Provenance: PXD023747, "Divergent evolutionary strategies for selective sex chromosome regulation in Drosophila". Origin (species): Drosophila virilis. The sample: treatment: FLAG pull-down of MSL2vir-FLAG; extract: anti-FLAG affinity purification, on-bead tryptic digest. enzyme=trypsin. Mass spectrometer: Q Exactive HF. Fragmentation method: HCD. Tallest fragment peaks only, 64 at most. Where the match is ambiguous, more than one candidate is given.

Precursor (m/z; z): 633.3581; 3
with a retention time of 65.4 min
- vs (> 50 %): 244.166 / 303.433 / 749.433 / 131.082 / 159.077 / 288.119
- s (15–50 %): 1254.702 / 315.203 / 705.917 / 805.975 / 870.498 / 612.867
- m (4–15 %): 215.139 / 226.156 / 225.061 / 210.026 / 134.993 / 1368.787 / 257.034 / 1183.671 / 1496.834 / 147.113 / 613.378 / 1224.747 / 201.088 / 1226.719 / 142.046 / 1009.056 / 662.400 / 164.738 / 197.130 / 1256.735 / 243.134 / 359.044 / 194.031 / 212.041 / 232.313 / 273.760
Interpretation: SAEISSVLEERILGVAPK
How sure: very strong, 99%
Calculated monoisotopic mass: 1897.0520 Da; Mass error: +0.2 ppm; Bonds covered: 9 of 17; From protein: ATP synthase subunit alpha (Dvir\GJ22050, B4LIV0); Residues: 45-62; Neutral mass: 1897.052 Da; Residues the ladder does not order: S1-A2, L8-V15
Marked peaks:
- 131.082: a2
- 147.113: y1
- 159.077: b2
- 201.088: internal AE
- 215.139: internal EI-CO
- 226.156: y2-H2O
- 243.134: internal EI
- 244.166: y2
- 288.119: b3
- 315.203: y3
- 612.867: y11++
- 662.400: y12++
- 705.917: y13++
- 749.433: y14++
- 805.975: y15++
- 870.498: y16++
- 1224.747: y11